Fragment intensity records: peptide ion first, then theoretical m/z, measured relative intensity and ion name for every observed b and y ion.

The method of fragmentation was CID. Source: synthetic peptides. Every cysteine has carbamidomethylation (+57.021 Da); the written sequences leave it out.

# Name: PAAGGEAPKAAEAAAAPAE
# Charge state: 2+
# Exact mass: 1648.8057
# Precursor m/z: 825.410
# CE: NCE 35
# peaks
316.150 : 310 (y3)
387.187 : 80 (y4)
458.225 : 10 (y5)
483.220 : 40 (b6)
529.262 : 10 (y6)
554.257 : 100 (b7)
561.283 : 10 (b13++)
596.801 : 50 (b14++)
600.299 : 10 (y7)
632.320 : 130 (b15++)
651.310 : 10 (b8)
667.839 : 270 (b16++)
716.365 : 70 (b17++)
729.341 : 10 (y8)
751.884 : 110 (b18++)
776.884 : 10 (y18++)
779.405 : 20 (b9)
850.442 : 20 (b10)
921.479 : 40 (b11)
1050.521 : 40 (b12)
1096.563 : 60 (y12)
1121.559 : 50 (b13)
1167.600 : 40 (y13)
1192.596 : 100 (b14)
1263.633 : 190 (b15)
1334.670 : 999 (b16)

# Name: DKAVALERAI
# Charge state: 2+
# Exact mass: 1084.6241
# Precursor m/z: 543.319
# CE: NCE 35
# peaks
244.129 : 130 (b2)
299.682 : 20 (b6++)
315.166 : 130 (b3)
359.240 : 90 (y3)
386.240 : 60 (y7++)
414.235 : 280 (b4)
442.253 : 110 (b8++)
477.772 : 260 (b9++)
485.272 : 420 (b5)
488.283 : 190 (y4)
598.356 : 80 (b6)
601.367 : 330 (y5)
672.404 : 999 (y6)
727.398 : 40 (b7)
771.472 : 589 (y7)
842.509 : 649 (y8)
883.500 : 10 (b8)
954.537 : 10 (b9)

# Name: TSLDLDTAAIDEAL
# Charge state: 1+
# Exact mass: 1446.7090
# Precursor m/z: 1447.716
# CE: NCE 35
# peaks
631.330 : 10 (y6)
645.309 : 40 (b6)
702.367 : 40 (y7)
746.357 : 40 (b7)
803.415 : 50 (y8)
817.394 : 180 (b8)
888.431 : 390 (b9)
918.441 : 30 (y9)
1001.515 : 589 (b10)
1031.526 : 20 (y10)
1116.542 : 250 (b11)
1146.552 : 10 (y11)
1245.584 : 519 (b12)
1259.637 : 40 (y12)
1316.622 : 999 (b13)